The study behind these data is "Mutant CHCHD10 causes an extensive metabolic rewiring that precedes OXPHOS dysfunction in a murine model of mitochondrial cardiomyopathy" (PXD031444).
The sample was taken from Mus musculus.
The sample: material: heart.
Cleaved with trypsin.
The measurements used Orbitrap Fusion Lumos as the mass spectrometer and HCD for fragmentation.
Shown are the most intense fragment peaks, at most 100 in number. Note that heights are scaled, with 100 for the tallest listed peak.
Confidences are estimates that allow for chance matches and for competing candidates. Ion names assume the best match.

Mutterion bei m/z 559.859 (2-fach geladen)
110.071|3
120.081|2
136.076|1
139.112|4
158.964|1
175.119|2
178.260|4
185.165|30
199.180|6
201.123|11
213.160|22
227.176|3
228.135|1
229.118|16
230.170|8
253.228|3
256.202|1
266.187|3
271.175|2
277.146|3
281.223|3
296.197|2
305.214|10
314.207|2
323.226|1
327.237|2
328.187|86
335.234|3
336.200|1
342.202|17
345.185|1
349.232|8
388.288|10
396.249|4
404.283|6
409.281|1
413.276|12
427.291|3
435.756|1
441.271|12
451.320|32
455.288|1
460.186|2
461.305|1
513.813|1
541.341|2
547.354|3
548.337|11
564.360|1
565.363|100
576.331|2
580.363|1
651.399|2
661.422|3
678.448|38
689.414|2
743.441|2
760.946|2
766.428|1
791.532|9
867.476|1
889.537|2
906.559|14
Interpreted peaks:
mz,ion
451.320,y1 +K[+304.2071]
565.363,y2 +N
678.448,y3 +I
791.532,y4 +L
906.559,y5 +D
213.160,b2 +VL
328.187,b3 +D
441.271,b4 +L
547.354,y2-H2O
548.337,y2-NH3
661.422,y3-NH3
889.537,y5-NH3
185.165,a2
413.276,a4
199.180,LI-CO internal
201.123,LD-CO internal
227.176,LI internal
228.135,IN internal
229.118,LD internal
342.202,LDL internal
455.288,LDLI internal
305.214,intact tag
Shortlist: {"VLDLINK[+304.2071]": "good, 90%", "VIDIINK[+304.2071]": "speculative, 5%"}
The sequence fits with Ile and with Leu.
Elemental formula: C45[13C]7H92N10[15N]2O14
Share of listed intensity explained: 80%
Cleavages seen: 5 of 6
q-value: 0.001
Neutral mass: 1117.703 Da